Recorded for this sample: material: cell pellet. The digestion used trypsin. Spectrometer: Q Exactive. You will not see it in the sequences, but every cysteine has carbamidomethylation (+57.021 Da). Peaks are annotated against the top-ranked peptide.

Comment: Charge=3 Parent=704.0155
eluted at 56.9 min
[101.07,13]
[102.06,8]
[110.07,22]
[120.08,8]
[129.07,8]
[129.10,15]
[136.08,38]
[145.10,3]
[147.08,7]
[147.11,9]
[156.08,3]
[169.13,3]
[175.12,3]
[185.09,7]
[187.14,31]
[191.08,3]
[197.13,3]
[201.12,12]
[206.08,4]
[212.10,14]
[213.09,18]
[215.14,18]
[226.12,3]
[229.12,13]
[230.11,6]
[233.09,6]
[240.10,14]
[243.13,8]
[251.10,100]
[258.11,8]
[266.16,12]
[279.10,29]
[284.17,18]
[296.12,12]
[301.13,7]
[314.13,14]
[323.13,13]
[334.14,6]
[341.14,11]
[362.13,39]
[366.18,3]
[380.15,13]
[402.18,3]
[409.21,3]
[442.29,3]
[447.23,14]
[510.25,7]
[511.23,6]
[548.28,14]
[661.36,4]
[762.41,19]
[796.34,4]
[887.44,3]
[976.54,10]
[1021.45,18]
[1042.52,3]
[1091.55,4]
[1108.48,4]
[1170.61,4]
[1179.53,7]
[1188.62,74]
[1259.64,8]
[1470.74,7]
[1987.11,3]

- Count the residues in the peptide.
  18 residues long.

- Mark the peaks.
  147.11 (y1), 284.17 (y2), 447.23 (y3), 548.28 (y4), 661.36 (y5), 762.41 (y6), 976.54 (y8), 1091.55 (y9), 1188.62 (y10), 1259.64 (y11), 279.10 (b2), 380.15 (b3), 129.10 (y1-H2O), 266.16 (y2-H2O), 1170.61 (y10-H2O), 1470.74 (y13-H2O), 362.13 (b3-H2O), 251.10 (a2), 185.09 (PD-CO internal), 187.14 (TL-CO internal), 197.13 (TL-H2O internal), 212.10 (QT-H2O internal), 213.09 (PD internal), 215.14 (TL internal), 230.11 (QT internal), 240.10 (EQ-H2O internal), 243.13 (LE internal), 258.11 (EQ internal), 296.12 (PDT-H2O internal), 301.13 (YH internal), 314.13 (PDT internal), 402.18 (TYH internal), 101.07 (immonium Q), 102.06 (immonium E), 110.07 (immonium H), 136.08 (immonium Y)

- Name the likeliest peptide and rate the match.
  DYTLEQTAPDTLTLTYHK
Confidence: 99%
Runners-up: none found

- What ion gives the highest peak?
  The peak at m/z 251.10 is the ion a2, which here means the first 2 residues (DY), charge 1+, minus CO.

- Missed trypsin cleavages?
  It has none.

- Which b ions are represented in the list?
  b2 and b3.